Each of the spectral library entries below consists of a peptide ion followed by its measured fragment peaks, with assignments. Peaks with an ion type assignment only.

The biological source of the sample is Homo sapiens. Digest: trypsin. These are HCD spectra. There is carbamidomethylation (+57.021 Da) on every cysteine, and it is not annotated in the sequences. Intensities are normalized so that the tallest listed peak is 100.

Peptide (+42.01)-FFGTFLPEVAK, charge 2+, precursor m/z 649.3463
- m/z=102.056 | rel=2 | annotation=imm(E)
- m/z=120.081 | rel=74 | annotation=imm(F)
- m/z=129.102 | rel=12 | annotation=y1-H2O
- m/z=130.087 | rel=4 | annotation=y1-NH3
- m/z=147.113 | rel=10 | annotation=y1
- m/z=162.092 | rel=100 | annotation=a1
- m/z=199.108 | rel=3 | annotation=internal PE-CO
- m/z=200.137 | rel=2 | annotation=y2-H2O
- m/z=201.123 | rel=4 | annotation=y2-NH3
- m/z=218.150 | rel=9 | annotation=y2
- m/z=227.103 | rel=24 | annotation=internal PE
- m/z=233.163 | rel=2 | annotation=internal FL-CO
- m/z=261.160 | rel=2 | annotation=internal FL
- m/z=263.155 | rel=15 | annotation=y5-H2O++
- m/z=288.135 | rel=15 | annotation=internal FGT-H2O
- m/z=306.145 | rel=8 | annotation=internal FGT
- m/z=309.159 | rel=43 | annotation=a2
- m/z=317.219 | rel=15 | annotation=y3
- m/z=319.144 | rel=10 | annotation=b2-H2O
- m/z=326.171 | rel=21 | annotation=internal PEV
- m/z=337.156 | rel=3 | annotation=b2
- m/z=340.185 | rel=2 | annotation=internal LPE
- m/z=376.163 | rel=3 | annotation=b3-H2O
- m/z=394.175 | rel=9 | annotation=b3
- m/z=397.207 | rel=9 | annotation=internal PEVA
- m/z=477.212 | rel=7 | annotation=b4-H2O
- m/z=495.222 | rel=3 | annotation=b4
- m/z=543.313 | rel=53 | annotation=y5
- m/z=656.394 | rel=9 | annotation=y6
- m/z=803.474 | rel=3 | annotation=y7
- m/z=904.525 | rel=3 | annotation=y8
- m/z=961.529 | rel=12 | annotation=y9
Estimated confidence: 0.99

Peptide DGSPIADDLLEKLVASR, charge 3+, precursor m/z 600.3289
- m/z=102.056 | rel=4 | annotation=imm(E)
- m/z=145.061 | rel=11 | annotation=a2
- m/z=173.056 | rel=33 | annotation=b2
- m/z=175.120 | rel=22 | annotation=y1
- m/z=232.094 | rel=14 | annotation=a3
- m/z=242.079 | rel=5 | annotation=b3-H2O
- m/z=260.088 | rel=15 | annotation=b3
- m/z=282.182 | rel=5 | annotation=internal PIA
- m/z=302.098 | rel=5 | annotation=internal ADD
- m/z=333.189 | rel=10 | annotation=y3
- m/z=337.223 | rel=4 | annotation=y6++
- m/z=342.204 | rel=5 | annotation=internal DLL
- m/z=397.208 | rel=10 | annotation=internal PIAD
- m/z=415.181 | rel=9 | annotation=internal IADD
- m/z=432.259 | rel=25 | annotation=y4
- m/z=458.287 | rel=5 | annotation=y8++
- m/z=512.236 | rel=4 | annotation=internal PIADD
- m/z=513.966 | rel=50 | annotation=y14+++
- m/z=514.831 | rel=11 | annotation=y9++
- m/z=545.343 | rel=32 | annotation=y5
- m/z=572.338 | rel=11 | annotation=y10++
- m/z=629.857 | rel=16 | annotation=y11++
- m/z=665.374 | rel=100 | annotation=y12++
- m/z=673.442 | rel=25 | annotation=y6
- m/z=721.917 | rel=44 | annotation=y13++
- m/z=770.447 | rel=50 | annotation=y14++
- m/z=802.479 | rel=25 | annotation=y7
- m/z=915.560 | rel=17 | annotation=y8
- m/z=1258.706 | rel=4 | annotation=y11
- m/z=1329.744 | rel=17 | annotation=y12
Estimated confidence: 0.99